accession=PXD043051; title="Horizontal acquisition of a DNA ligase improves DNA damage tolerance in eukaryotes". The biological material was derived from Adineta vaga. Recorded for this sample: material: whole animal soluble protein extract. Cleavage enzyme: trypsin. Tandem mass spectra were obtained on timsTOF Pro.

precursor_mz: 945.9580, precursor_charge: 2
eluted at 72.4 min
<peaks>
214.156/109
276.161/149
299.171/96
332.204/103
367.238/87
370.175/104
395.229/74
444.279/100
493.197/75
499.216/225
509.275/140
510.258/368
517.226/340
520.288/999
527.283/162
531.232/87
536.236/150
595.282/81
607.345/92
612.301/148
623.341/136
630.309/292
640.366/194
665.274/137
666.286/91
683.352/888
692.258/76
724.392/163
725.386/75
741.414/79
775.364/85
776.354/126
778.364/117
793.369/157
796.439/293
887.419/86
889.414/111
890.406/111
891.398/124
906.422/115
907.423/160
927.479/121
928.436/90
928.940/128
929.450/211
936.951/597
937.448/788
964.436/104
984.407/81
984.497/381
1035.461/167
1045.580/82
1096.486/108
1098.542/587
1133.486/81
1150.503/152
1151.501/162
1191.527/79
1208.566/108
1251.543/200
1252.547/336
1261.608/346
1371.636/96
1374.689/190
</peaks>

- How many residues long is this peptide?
  16 residues.

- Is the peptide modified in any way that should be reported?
  No modification to report.

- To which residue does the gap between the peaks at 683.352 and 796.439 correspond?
  They sit 113.087 apart, and that matches leucine or isoleucine (L/I) (residue mass 113.084).

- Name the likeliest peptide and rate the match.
  ATNTELYNGMIYPFTR
How sure: very high

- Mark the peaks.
  520.288 y4, 683.352 y5, 937.448 prec-17(2+), 936.951 prec-18(2+), 1098.542 y9, 984.497 y8, 1261.608 y10, 517.226 b5, 796.439 y6, 630.309 b6, 499.216 b5-18, 1374.689 y11, 907.423 b8, 793.369 b7, 612.301 b6-18, 776.354 b7-17, 927.479 y7, 889.414 b8-18, 1208.566 b11, 370.175 b4-18, 964.436 b9, 1371.636 b12, 775.364 b7-18, 1191.527 b11-17